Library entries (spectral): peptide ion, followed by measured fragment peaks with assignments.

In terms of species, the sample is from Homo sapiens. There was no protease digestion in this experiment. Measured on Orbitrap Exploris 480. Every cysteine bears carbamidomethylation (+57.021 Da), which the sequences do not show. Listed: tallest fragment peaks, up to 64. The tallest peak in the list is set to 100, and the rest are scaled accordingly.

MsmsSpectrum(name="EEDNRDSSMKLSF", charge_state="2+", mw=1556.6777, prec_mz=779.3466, peaks=[(102.055, 4, "a1"), (104.053, 4, "immonium M"), (120.080, 4, "immonium F"), (129.102, 82), (130.050, 4), (136.075, 3), (147.077, 11), (166.086, 7, "y1"), (171.112, 6), (173.128, 4, "int. LS-28"), (178.053, 7), (197.166, 5), (201.124, 10, "int. LS"), (210.025, 7), (231.096, 3, "a2"), (253.119, 15, "y2"), (260.142, 5, "int. MK"), (334.041, 3), (366.203, 6, "y3"), (466.731, 4), (469.113, 5), (494.300, 9, "y4"), (587.740, 3, "b10-18(2+)"), (592.794, 13, "y10(2+)"), (596.749, 19, "b10(2+)"), (622.254, 3), (631.260, 3), (635.281, 5), (639.293, 15), (640.259, 5), (644.286, 57, "b11-18(2+)"), (645.278, 3), (650.311, 6, "y11(2+)"), (650.796, 3), (653.291, 100, "b11(2+)"), (674.295, 4), (682.810, 7), (687.803, 15, "b12-18(2+)"), (696.807, 52, "b12(2+)"), (705.810, 11), (756.355, 4), (759.287, 9, "b6"), (761.335, 5), (761.835, 5), (770.341, 45, "prec-18(2+)"), (774.656, 4), (774.907, 4), (799.398, 4, "y7"), (819.375, 4), (846.322, 6, "b7"), (863.918, 3), (915.329, 6), (924.448, 7), (924.702, 5), (933.354, 16, "b8"), (934.381, 7), (1036.403, 11, "a9"), (1046.383, 19, "b9-18"), (1063.412, 3), (1064.396, 65, "b9"), (1081.423, 20), (1174.481, 4, "b10-18"), (1192.492, 36, "b10"), (1305.569, 4, "b11")])
Confidence: 99%

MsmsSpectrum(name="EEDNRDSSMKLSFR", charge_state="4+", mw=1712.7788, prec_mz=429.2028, peaks=[(102.055, 12, "a1"), (104.053, 12, "immonium M"), (120.081, 3, "immonium F"), (129.066, 5), (129.102, 55), (130.050, 3), (146.082, 5), (149.045, 10), (160.043, 3), (167.056, 8), (167.082, 7), (175.120, 5, "y1"), (178.054, 5), (195.077, 18), (208.954, 9), (213.087, 16), (231.098, 4, "a2"), (241.082, 20, "b2-18"), (261.657, 3, "y4(2+)"), (318.923, 5), (322.190, 5, "y2"), (325.704, 8, "y5(2+)"), (341.019, 30), (356.109, 3, "b3-18"), (359.029, 100), (376.221, 6), (386.179, 5, "int. DNR"), (391.226, 6, "y6(2+)"), (403.546, 3), (409.220, 35, "y3"), (409.549, 7, "y10(3+)"), (411.441, 3), (411.691, 5), (412.877, 3), (415.695, 3), (415.942, 10), (416.191, 7), (420.198, 3), (420.448, 6), (434.740, 11, "y7(2+)"), (441.888, 6), (447.564, 25, "y11(3+)"), (451.222, 4), (474.230, 3), (478.257, 16, "y8(2+)"), (479.902, 6), (480.232, 17), (485.906, 52, "y12(3+)"), (489.566, 5), (501.203, 4, "int. DNRD"), (517.243, 8), (522.305, 48, "y4"), (522.917, 11), (523.241, 6), (523.587, 5), (528.919, 9, "y13(3+)"), (532.580, 6), (535.770, 9, "y9(2+)"), (560.253, 4), (650.400, 15, "y5"), (675.277, 4), (691.282, 5), (778.323, 3), (806.309, 6)])
Confidence: 99%

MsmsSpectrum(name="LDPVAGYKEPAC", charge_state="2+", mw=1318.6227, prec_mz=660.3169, peaks=[(110.071, 9), (113.060, 9), (120.081, 8), (129.102, 25), (136.076, 7, "immonium Y"), (141.102, 39), (143.070, 25), (169.097, 21), (169.134, 65), (178.054, 19), (179.048, 37, "y1"), (185.080, 11), (197.129, 42), (201.124, 8, "a2"), (203.091, 10), (210.025, 31), (229.118, 9, "b2"), (250.086, 8, "y2"), (268.166, 16, "int. PVA"), (312.154, 7, "int. DPV"), (314.675, 16), (326.171, 13, "b3"), (347.139, 29, "y3"), (368.691, 13), (383.193, 7, "int. DPVA"), (402.246, 11), (417.217, 12), (425.242, 8, "b4"), (452.735, 6), (478.232, 6, "int. GYKE"), (496.277, 14, "b5"), (531.284, 7), (546.264, 100, "y10(2+)"), (549.267, 21), (592.308, 8), (604.278, 15, "y5"), (620.820, 6), (621.317, 8), (628.342, 19), (669.346, 70), (708.377, 6), (710.349, 10), (717.356, 8), (736.375, 31), (745.390, 11), (767.340, 9, "y6"), (807.409, 10), (824.363, 48, "y7"), (830.907, 6), (833.430, 6), (843.432, 15), (876.449, 8), (895.399, 89, "y8"), (904.466, 13), (913.482, 14), (952.822, 6), (958.464, 11), (973.502, 7, "b9"), (974.504, 8, "b9 13C"), (984.833, 6), (985.195, 6), (994.468, 14, "y9"), (1091.521, 14, "y10"), (1141.596, 7, "b11")])
Confidence: 90%

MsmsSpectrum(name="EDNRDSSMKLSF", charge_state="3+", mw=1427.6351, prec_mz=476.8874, peaks=[(102.055, 27, "a1"), (104.053, 21, "immonium M"), (120.081, 100, "immonium F"), (129.102, 79), (130.050, 6), (133.086, 14), (146.082, 8), (166.086, 74, "y1"), (171.113, 15), (173.129, 15, "int. LS-28"), (178.053, 15), (181.061, 8), (197.129, 9), (199.071, 8), (201.123, 9, "int. LS"), (210.025, 21), (215.140, 9), (227.067, 7, "b2-18"), (249.109, 13, "b4-18(2+)"), (253.118, 22, "y2"), (260.143, 10, "int. MK"), (263.140, 6), (283.109, 11), (298.111, 8), (301.119, 11), (306.622, 7, "b5-18(2+)"), (318.623, 9), (327.629, 9), (350.140, 8, "b6-18(2+)"), (373.228, 8, "int. MKL"), (453.892, 12), (457.729, 7), (459.142, 13), (459.283, 14), (460.260, 16, "int. SMKL"), (472.289, 9), (494.299, 35, "y4"), (497.214, 15, "b4-18"), (510.250, 7), (547.291, 10), (561.752, 7), (562.245, 7), (566.742, 7), (570.761, 22), (579.764, 18, "b10-18(2+)"), (592.790, 13, "y10(2+)"), (609.283, 6), (612.237, 37, "b5-18"), (614.277, 14), (614.768, 11), (623.282, 25, "b11-18(2+)"), (625.339, 29, "y5"), (650.305, 12, "y11(2+)"), (679.837, 8), (680.340, 16), (680.841, 17), (681.261, 10), (699.268, 20, "b6-18"), (710.417, 7), (712.373, 15, "y6"), (786.300, 17, "b7-18"), (899.339, 6), (917.345, 25, "b8-18"), (934.368, 14)])
Confidence: 99%

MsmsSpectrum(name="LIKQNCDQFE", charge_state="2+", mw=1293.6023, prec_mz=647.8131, peaks=[(101.071, 11, "immonium Q"), (102.055, 10, "immonium E"), (120.081, 86, "immonium F"), (129.102, 50), (130.050, 8, "y1-18"), (133.043, 8, "immonium C(cam)"), (143.070, 10), (148.061, 44, "y1"), (178.054, 23), (185.081, 7), (199.181, 100, "a2"), (203.092, 5), (210.026, 8), (227.176, 31, "b2"), (228.135, 8), (232.113, 5), (244.094, 7, "int. DQ"), (260.108, 6), (275.081, 6, "int. NC"), (277.119, 5, "y2-18"), (295.129, 77, "y2"), (297.157, 6), (355.173, 5), (374.148, 5), (388.166, 15), (396.224, 7), (404.124, 6, "int. CDQ"), (405.179, 5, "y3-18"), (436.718, 9, "b7(2+)"), (445.233, 22), (483.326, 11, "b4"), (486.747, 5), (487.235, 9), (492.238, 10, "b8-17(2+)"), (500.747, 18, "b8(2+)"), (518.167, 10, "int. QNCD"), (551.773, 10), (560.286, 12), (562.276, 5), (565.771, 5, "b9-17(2+)"), (574.283, 10, "b9(2+)"), (597.372, 7, "b5"), (629.197, 6), (639.297, 8, "prec-17(2+)"), (663.292, 8), (708.343, 62), (757.294, 8), (757.422, 4), (774.322, 29), (807.411, 20), (855.412, 7), (872.430, 23, "b7"), (887.409, 7), (889.455, 5), (904.376, 5), (906.484, 5), (921.386, 13), (922.374, 7), (983.465, 17, "b8-17"), (1000.487, 38, "b8"), (1051.421, 15, "y8-17"), (1066.512, 4), (1068.443, 69, "y8"), (1181.516, 6, "y9")])
Confidence: 99%